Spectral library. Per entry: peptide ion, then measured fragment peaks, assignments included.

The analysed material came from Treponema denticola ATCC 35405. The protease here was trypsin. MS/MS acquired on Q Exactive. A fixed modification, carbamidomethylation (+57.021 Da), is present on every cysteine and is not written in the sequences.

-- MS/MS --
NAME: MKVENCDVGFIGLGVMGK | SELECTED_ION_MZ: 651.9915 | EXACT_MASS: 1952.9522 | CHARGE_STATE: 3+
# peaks
120.081; 100 immonium F,
129.102; 52 y1-H2O,
130.086; 8 y1-NH3,
133.043; 5 immonium C(cam),
136.076; 13,
143.117; 7 internal IG-CO,
145.097; 10,
147.112; 17 y1,
171.113; 7 internal IG,
173.092; 6,
175.118; 3,
177.102; 10 internal GF-CO,
186.124; 9 y2-H2O,
187.108; 7 y2-NH3,
187.144; 4,
200.139; 2,
201.123; 3,
204.134; 33 y2,
205.097; 4 internal GF,
212.103; 12,
217.080; 4,
228.134; 16 internal GLG,
233.164; 8,
240.133; 4,
260.142; 7 b2,
275.081; 5 internal NC,
276.065; 6 internal CD,
280.165; 2,
299.207; 14,
317.164; 4 y3-H2O,
325.187; 5,
327.201; 10 internal GLGV,
335.174; 50 y3,
357.213; 4 internal KVE,
359.173; 2,
359.212; 5 b3,
375.132; 2 internal CDV,
375.204; 4 internal GFIG,
385.209; 4,
390.107; 8 internal NCD,
420.766; 2,
428.213; 2,
430.248; 7,
434.244; 9 y4,
488.252; 4 b4,
491.264; 24 y5,
501.141; 5,
503.286; 2,
585.269; 2 b5-NH3,
590.312; 7,
604.350; 14 y6,
618.219; 5,
661.370; 60 y7,
703.396; 5,
746.310; 5,
774.452; 12 y8,
804.438; 5,
877.353; 14 b7,
891.425; 6,
951.510; 6,
978.546; 7 y10,
1016.420; 2 b9-NH3,
1033.443; 10 b9,
1180.507; 7 b10
Confidence: high